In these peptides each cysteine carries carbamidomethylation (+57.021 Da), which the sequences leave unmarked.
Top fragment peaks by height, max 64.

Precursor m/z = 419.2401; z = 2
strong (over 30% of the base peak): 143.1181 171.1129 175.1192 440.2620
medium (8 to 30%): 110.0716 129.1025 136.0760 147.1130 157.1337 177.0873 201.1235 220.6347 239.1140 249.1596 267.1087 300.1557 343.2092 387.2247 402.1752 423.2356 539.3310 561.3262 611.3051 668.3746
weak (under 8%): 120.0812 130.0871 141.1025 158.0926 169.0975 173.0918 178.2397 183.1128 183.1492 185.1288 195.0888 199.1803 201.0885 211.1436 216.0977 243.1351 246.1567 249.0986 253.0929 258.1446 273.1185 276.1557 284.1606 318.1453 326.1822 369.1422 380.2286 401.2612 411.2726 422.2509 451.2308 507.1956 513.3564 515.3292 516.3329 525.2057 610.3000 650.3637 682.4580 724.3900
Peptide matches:
* LYTAIEK - 90%
Modified residues: none
Elemental formula: C39H64N8O12
Monoisotopic mass: 836.4644 Da
Backbone bonds with an ion: 4 of 6
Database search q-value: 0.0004
Protein's organism: Moorella thermoacetica
Observed mass: 836.466 Da
Order taken from the database: T3-I5
Peak annotations: [(136.0760, "imm(Y)"), (129.1025, "y1-H2O"), (249.1596, "a2"), (147.1130, "y1"), (561.3262, "y5"), (258.1446, "y2-H2O"), (276.1557, "y2"), (724.3900, "y6"), (130.0871, "y1-NH3")]
Probably co-isolated: GLEVPPAR [z=2] - b2 171.1129, y1 175.1192, y2 246.1567, b3 300.1557, y3 343.2092, y4 440.2620, y5 539.3310, y6 668.3746

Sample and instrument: Derived from Moorella thermoacetica ATCC 39073. Sample conditions: strain: ATCC 39073. enzyme=trypsin. Instrument = Orbitrap Fusion Lumos; fragmentation = HCD.